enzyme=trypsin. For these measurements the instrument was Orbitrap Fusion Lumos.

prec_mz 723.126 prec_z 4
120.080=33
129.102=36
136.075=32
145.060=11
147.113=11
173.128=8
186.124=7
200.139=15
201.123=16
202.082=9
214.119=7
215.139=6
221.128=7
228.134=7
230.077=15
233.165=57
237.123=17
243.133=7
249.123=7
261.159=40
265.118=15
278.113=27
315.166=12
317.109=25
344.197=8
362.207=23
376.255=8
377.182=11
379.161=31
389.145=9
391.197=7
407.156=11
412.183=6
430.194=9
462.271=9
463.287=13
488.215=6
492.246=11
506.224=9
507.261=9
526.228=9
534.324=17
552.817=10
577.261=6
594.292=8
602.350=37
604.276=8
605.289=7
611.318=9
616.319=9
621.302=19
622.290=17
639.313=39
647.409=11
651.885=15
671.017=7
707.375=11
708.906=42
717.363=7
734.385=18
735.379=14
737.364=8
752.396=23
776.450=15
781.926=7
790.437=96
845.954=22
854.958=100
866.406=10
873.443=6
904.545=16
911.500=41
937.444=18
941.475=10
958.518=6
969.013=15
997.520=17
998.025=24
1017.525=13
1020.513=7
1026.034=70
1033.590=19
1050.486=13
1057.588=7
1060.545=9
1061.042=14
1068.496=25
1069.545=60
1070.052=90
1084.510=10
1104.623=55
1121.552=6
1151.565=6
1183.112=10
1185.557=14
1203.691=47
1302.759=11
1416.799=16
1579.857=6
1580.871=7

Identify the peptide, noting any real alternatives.
1) LFTYNISGGDIEYNVVAEKEIASTKK (secure)

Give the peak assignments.
mz,ion
854.958,y15 2+
790.437,y14 2+
1070.052,y20 2+ isotope
1026.034,y19 2+
1069.545,y20 2+
233.165,a2
1104.623,y10
1203.691,y11
708.906,y13 2+
911.500,y16 2+
261.159,b2
639.313,b5
602.350,y11 2+
129.102,y1-H2O
120.080,immonium F
136.075,immonium Y
379.161,int TYN
278.113,int YN
317.109,int SGGD
1068.496,b10
998.025,y18 2+ isotope
752.396,b6
362.207,b3
845.954,y15-H2O 2+
1033.590,y9
621.302,b5-H2O
734.385,b6-H2O
622.290,b5-NH3
237.123,int TY-CO
997.520,y18 2+
534.324,y5
201.123,int IS
904.545,y8
1416.799,y13
200.139,int NI-CO
230.077,int GGD
651.885,y12 2+
969.013,y17 2+
776.450,y7
265.118,int TY
1061.042,y20-NH3 2+
463.287,y4
1017.525,y19-NH3 2+
1050.486,b10-H2O
315.166,int NIS
1302.759,y12
377.182,int YNV
647.409,y6
407.156,int EYN
147.113,y1
492.246,int TYNI
145.060,int SG
1183.112,y22 2+
552.817,y10 2+
526.228,int FTYN
506.224,int EYNV
507.261,b4-H2O
1060.545,y20-H2O 2+
389.145,int EYN-H2O
611.318,a5
202.082,int SGG
376.255,y3
344.197,b3-H2O
173.128,int IS-CO
391.197,int YNI
249.123,int FT
1580.871,y14 isotope
186.124,int NV-CO
214.119,int NV
781.926,y14-NH3 2+
228.134,int NI
221.128,int FT-CO
243.133,int IE
215.139,int IE-CO
412.183,int FTY
1579.857,y14
Probably co-isolated: IFTFAEQM(+15.99)PAFK (2+, m/z 723.36): y4 462.271, y6 737.364, y7 866.406, y8 937.444, y9 1084.510, y10 1185.557